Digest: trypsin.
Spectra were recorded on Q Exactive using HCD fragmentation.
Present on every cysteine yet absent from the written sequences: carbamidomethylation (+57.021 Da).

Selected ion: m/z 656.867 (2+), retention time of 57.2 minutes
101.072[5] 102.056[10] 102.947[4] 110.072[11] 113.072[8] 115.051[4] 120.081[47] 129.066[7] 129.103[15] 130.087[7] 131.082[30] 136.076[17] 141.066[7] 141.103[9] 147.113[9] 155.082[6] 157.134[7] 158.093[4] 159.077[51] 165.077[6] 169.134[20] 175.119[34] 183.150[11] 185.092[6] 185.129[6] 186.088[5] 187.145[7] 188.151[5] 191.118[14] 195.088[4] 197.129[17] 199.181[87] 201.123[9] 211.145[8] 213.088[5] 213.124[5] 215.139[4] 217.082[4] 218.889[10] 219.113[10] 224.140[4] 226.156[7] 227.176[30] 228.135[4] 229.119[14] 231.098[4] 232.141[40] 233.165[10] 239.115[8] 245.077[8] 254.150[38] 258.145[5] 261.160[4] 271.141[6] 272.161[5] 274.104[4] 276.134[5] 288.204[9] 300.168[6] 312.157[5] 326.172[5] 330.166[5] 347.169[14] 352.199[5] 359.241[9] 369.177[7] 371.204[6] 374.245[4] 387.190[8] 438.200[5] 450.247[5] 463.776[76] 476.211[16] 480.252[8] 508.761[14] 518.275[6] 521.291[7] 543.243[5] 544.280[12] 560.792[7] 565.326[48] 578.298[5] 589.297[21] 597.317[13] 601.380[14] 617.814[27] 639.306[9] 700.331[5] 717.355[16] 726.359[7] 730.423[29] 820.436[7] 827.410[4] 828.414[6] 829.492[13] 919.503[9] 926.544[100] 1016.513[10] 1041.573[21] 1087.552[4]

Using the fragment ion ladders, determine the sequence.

The precursor sits at m/z 656.867 with charge 2+, so the neutral mass is 1311.719 Da.

y ions, from the C-terminus, starting at water plus a proton (19.018):
y1 175.119: +156.101 = R
y2 288.204: +113.085 = L/I
y3 359.241: +71.037 = A
y 601.380: +242.139 = possibly E + L/I, or K + N
y 730.423: +129.043 = E
y 829.492: +99.069 = V
y 926.544: +97.052 = P
y 1041.573: +115.029 = D
Difference between MH+ and the last y ion: 271.15 = a gap (residues unknown)

b ions read from the N-terminal end; the starting point is a proton (1.007):
b2 159.077: +158.070 = possibly A + S, or G + T
b3 272.161: +113.084 = L/I
b4 387.190: +115.029 = D

Partial sequence: <158.070>LDPVE<242.139>ALR. Leu and Ile weigh the same, so both are written L.

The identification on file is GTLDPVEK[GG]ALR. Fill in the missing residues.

GT weighs 158.069, for the gap of 158.070.
K[GG] weighs 242.138, for the gap of 242.139.
Total: 1311.715 Da calculated, 1311.719 Da from the precursor.

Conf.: 99%
Peaks accounted for: 926.544 (y7), 463.776 (y7 2+), 159.077 (b2), 254.150 (b3-H2O), 175.119 (y1), 131.082 (a2), 730.423 (y5), 1041.573 (y8), 601.380 (y4), 829.492 (y6), 102.056 (immonium E), 359.241 (y3), 288.204 (y2), 387.190 (b4), 369.177 (b4-H2O), 521.291 (y8 2+), 141.066 (b2-H2O), 272.161 (b3), 330.166 (int. TLD), 312.157 (int. DPV), 326.172 (int. LDP), 158.093 (y1-NH3)